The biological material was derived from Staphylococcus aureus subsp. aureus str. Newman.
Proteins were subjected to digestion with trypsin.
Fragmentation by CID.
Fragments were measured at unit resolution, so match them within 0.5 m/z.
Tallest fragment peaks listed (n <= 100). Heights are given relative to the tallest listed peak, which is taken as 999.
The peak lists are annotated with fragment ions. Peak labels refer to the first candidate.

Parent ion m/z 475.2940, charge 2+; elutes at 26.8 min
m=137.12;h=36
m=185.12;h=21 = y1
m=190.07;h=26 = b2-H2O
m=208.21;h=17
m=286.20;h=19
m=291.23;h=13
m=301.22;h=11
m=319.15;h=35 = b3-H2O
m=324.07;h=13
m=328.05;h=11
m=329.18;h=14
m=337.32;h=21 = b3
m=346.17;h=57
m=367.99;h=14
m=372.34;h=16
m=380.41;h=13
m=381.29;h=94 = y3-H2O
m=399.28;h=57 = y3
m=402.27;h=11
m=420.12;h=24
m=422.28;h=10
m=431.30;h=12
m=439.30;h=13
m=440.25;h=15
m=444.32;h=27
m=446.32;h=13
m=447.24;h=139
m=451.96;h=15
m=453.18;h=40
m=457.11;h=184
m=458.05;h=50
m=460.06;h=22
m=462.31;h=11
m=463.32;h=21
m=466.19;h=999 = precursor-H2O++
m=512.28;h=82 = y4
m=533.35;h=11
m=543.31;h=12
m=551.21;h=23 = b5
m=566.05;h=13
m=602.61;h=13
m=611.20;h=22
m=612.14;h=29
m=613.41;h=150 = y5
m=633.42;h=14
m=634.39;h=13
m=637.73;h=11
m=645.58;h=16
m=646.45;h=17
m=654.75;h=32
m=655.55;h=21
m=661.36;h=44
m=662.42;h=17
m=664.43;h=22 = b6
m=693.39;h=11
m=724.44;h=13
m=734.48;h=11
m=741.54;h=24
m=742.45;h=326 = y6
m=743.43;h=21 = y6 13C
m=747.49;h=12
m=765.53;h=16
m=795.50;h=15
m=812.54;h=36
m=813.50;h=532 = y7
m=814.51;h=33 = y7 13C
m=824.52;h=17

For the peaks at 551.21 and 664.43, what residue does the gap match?
Between the peaks lies a gap of 113.22, matching leucine or isoleucine (L/I), for which the residue mass is 113.08.

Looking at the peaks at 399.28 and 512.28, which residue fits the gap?
The gap equals 113.00 and corresponds to leucine or isoleucine (L/I), which has a residue mass of 113.08.

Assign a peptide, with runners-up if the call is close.
1. K(+8)AETLLTR(+10)	0.99

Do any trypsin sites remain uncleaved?
No, none.

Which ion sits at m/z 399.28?
Identity of m/z 399.28: y3 - the last 3 residues (LTR), charge 1+.

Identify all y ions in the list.
y1, y3, y4, y5, y6 and y7.